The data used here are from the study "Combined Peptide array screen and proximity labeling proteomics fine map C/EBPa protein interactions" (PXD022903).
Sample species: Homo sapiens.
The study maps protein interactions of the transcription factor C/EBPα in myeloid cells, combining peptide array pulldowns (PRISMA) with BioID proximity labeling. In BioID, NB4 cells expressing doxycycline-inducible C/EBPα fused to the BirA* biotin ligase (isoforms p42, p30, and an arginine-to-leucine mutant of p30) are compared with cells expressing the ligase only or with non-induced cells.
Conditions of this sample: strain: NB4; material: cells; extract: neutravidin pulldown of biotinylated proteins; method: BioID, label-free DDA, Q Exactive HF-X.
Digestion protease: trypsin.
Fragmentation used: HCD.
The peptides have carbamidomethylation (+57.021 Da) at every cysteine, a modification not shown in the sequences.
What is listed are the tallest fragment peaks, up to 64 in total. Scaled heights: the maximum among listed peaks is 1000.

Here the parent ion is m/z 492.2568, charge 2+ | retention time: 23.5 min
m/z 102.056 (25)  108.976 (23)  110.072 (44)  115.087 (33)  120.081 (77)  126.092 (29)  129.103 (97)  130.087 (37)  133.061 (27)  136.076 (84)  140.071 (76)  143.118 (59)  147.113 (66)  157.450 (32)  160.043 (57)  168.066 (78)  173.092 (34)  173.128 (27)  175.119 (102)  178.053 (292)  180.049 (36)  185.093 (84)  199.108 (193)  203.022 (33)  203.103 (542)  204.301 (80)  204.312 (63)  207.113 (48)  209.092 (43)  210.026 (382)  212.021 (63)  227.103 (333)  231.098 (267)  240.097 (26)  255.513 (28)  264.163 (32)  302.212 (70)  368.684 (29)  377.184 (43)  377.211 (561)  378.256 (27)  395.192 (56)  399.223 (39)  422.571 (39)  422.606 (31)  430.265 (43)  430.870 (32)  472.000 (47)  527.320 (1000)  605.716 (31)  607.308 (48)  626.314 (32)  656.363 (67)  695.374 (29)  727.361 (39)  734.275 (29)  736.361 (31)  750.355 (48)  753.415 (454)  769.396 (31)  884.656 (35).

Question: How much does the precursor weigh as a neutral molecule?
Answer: Subtract 1.00728 from the m/z and multiply the result by 2: 982.499 Da.

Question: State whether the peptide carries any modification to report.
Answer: No modification to report.

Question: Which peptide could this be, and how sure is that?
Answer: TEPEPPSVK
P(correct): 0.99
Close rivals: none in contention

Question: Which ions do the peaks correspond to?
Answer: 102.056 (E immonium); 129.103 (y1-H2O); 130.087 (y1-NH3); 147.113 (y1); 185.093 (int PS); 199.108 (int EP-CO); 203.103 (a2); 209.092 (int EP-H2O); 227.103 (int EP); 231.098 (b2); 264.163 (y5++); 377.211 (y7++); 430.265 (y4); 527.320 (y5); 607.308 (int PEPPSV); 656.363 (y6); 753.415 (y7)

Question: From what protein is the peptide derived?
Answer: DNA polymerase delta subunit 3 (POLD3, Q15054), residues 365 to 373.

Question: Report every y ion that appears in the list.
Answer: y1, y4, y5, y6 and y7.